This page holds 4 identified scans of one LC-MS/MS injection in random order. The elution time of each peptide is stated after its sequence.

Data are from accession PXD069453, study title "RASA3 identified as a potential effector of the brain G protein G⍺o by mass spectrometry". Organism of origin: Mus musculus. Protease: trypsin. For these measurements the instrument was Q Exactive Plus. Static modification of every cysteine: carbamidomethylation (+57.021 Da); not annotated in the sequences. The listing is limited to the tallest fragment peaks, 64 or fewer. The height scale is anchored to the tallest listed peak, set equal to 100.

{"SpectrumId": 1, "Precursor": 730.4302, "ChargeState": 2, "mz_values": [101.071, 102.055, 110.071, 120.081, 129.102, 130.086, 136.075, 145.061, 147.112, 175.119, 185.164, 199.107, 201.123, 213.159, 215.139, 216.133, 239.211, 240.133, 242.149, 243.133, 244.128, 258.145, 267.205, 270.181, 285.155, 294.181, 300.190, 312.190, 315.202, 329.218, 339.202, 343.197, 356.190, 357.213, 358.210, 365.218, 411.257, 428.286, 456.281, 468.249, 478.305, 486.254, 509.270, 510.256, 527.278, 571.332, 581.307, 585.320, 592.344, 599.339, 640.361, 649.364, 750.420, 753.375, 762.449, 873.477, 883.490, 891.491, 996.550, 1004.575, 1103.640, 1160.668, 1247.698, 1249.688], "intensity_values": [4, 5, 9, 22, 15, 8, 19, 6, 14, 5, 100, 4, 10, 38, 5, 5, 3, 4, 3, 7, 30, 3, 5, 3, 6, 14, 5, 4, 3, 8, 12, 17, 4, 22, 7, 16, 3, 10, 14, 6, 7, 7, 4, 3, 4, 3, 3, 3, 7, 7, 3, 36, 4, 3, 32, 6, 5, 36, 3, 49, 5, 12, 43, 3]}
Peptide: VISGVLQ(deam)LGNIAFK
Match probability: 99%
Close rivals: -
Matched peaks: 147.112 = y1 | 294.181 = y2 | 365.218 = y3 | 478.305 = y4 | 592.344 = y5 | 649.364 = y6 | 762.449 = y7 | 891.491 = y8 | 1004.575 = y9 | 1103.640 = y10 | 1160.668 = y11 | 1247.698 = y12 | 213.159 = b2 | 300.190 = b3 | 357.213 = b4 | 456.281 = b5 | 129.102 = y1-H2O | 130.086 = y1-NH3 | 339.202 = b4-H2O | 185.164 = a2 | 329.218 = a4 | 428.286 = a5 | 145.061 = SG internal | 201.123 = IS internal | 215.139 = LQ(deam)-CO internal | 240.133 = ISG-H2O internal | 243.133 = LQ(deam) internal | 244.128 = SGV internal | 258.145 = ISG internal | 270.181 = GVL internal | 285.155 = LGN internal | 356.190 = GNIA internal | 120.081 = imm(F)
Elution time: 153.4 minutes

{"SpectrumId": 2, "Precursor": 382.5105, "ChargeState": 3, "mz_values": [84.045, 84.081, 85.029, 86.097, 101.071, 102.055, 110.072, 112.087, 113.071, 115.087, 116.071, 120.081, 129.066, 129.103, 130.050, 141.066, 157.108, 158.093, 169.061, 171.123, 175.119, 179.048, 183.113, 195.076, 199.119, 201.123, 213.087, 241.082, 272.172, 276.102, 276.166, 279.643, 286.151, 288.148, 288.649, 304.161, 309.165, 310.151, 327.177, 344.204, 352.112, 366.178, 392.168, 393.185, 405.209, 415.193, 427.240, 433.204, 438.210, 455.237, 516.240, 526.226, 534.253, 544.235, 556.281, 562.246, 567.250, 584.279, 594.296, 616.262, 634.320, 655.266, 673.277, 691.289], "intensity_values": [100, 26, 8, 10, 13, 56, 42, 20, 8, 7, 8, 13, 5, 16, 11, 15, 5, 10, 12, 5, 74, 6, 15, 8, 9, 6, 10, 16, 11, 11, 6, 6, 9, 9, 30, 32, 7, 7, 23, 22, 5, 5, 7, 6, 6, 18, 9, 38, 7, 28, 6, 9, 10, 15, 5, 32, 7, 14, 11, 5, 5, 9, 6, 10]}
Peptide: (ac)-RQQEEEER
Match probability: 90%
Close rivals: -
Matched peaks: 175.119 = y1 | 304.161 = y2 | 433.204 = y3 | 562.246 = y4 | 691.289 = y5 | 199.119 = b1 | 327.177 = b2 | 455.237 = b3 | 584.279 = b4 | 157.108 = y1-H2O | 158.093 = y1-NH3 | 286.151 = y2-H2O | 415.193 = y3-H2O | 544.235 = y4-H2O | 673.277 = y5-H2O | 309.165 = b2-H2O | 310.151 = b2-NH3 | 438.210 = b3-NH3 | 567.250 = b4-NH3 | 171.123 = a1 | 427.240 = a3 | 556.281 = a4 | 84.045 = imm(E-H2O) | 101.071 = imm(Q) | 102.055 = imm(E) | 112.087 = imm(R-NH3)
Elution time: 15.2 minutes

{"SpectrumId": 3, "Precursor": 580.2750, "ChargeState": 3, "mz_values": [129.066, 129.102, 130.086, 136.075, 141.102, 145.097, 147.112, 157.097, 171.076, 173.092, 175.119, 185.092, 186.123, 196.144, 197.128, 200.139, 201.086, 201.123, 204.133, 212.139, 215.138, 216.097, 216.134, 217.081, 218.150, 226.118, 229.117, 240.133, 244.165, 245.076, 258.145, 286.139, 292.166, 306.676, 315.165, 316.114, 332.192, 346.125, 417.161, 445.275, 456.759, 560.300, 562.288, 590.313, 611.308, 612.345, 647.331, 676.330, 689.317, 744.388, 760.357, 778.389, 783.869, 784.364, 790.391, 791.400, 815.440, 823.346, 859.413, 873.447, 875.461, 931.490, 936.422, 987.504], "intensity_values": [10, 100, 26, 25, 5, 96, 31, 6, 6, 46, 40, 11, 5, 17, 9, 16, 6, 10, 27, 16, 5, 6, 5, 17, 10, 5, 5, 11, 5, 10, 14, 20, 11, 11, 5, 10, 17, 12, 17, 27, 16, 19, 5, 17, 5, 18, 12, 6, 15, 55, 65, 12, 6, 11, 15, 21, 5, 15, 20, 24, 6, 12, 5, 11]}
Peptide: TATDEAYKDPSN(deam)LQGK
Match probability: 98%
Close rivals: -
Matched peaks: 147.112 = y1 | 204.133 = y2 | 332.192 = y3 | 445.275 = y4 | 560.300 = y5 | 647.331 = y6 | 744.388 = y7 | 859.413 = y8 | 987.504 = y9 | 611.308 = y11(2+) | 783.869 = y14(2+) | 173.092 = b2 | 129.102 = y1-H2O | 130.086 = y1-NH3 | 186.123 = y2-H2O | 315.165 = y3-NH3 | 145.097 = a2 | 316.114 = DEA internal | 346.125 = TDE internal | 417.161 = ATDE internal | 136.075 = imm(Y) | 784.364 = y14(2+) M+1
Elution time: 48.2 minutes

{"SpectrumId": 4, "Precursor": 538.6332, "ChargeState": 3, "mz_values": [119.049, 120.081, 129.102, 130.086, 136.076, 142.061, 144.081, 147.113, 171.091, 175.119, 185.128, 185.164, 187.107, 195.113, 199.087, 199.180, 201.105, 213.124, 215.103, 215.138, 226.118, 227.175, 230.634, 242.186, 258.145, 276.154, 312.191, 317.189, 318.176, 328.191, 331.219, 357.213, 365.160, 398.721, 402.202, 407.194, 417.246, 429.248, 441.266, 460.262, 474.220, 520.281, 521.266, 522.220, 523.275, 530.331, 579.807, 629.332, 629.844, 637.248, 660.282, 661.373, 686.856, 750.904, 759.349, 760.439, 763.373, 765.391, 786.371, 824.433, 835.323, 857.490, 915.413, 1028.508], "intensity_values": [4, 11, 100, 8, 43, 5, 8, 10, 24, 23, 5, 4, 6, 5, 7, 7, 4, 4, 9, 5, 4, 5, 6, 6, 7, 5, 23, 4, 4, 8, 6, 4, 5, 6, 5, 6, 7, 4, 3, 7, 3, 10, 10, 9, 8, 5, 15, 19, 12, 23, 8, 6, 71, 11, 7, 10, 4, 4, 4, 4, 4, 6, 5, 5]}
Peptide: LKDVLLQ(deam)VEDERR
Match probability: 99%
Close rivals: -
Matched peaks: 175.119 = y1 | 331.219 = y2 | 460.262 = y3 | 230.634 = y3(2+) | 402.202 = y6(2+) | 579.807 = y9(2+) | 686.856 = y11(2+) | 750.904 = y12(2+) | 242.186 = b2 | 357.213 = b3 | 786.371 = y6-NH3 | 915.413 = y7-NH3 | 1028.508 = y8-NH3
Elution time: 88.7 minutes